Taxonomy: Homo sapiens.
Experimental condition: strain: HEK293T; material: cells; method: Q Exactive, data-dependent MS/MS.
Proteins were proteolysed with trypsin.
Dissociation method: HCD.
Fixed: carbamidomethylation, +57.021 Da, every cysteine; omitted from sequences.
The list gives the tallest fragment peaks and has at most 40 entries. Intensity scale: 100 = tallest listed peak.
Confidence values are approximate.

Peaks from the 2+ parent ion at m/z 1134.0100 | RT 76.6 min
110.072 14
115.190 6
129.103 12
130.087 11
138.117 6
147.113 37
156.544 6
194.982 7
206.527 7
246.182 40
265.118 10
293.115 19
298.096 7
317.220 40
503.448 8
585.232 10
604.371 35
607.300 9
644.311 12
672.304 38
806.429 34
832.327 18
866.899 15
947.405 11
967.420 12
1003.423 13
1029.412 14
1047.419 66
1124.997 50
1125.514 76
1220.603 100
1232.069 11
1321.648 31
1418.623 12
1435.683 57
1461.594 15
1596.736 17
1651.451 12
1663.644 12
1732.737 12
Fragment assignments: 110.072 immonium H | 129.103 y1-H2O | 130.087 y1-NH3 | 147.113 y1 | 246.182 y2 | 265.118 a2 | 293.115 b2 | 298.096 HC internal | 317.220 y3 | 604.371 y6 | 672.304 b5 | 806.429 y8 | 832.327 b6 | 866.899 y16++ | 1029.412 b8-H2O | 1047.419 b8 | 1124.997 precursor-H2O++ | 1125.514 precursor-NH3++ | 1220.603 y12 | 1321.648 y13 | 1435.683 y14 | 1461.594 b12 | 1663.644 b14
Best hit: EYIEHCNTPTTDSDSSIAVK
Estimated confidence: 0.99
Elemental formula: C94H147N25O38S
Error: -0.2 ppm
Bond coverage: 11 of 19
Source protein: Protein kintoun (DNAAF2, Q9NVR5)
Location: 696-715
Organism: Homo sapiens
Observed mass: 2266.005 Da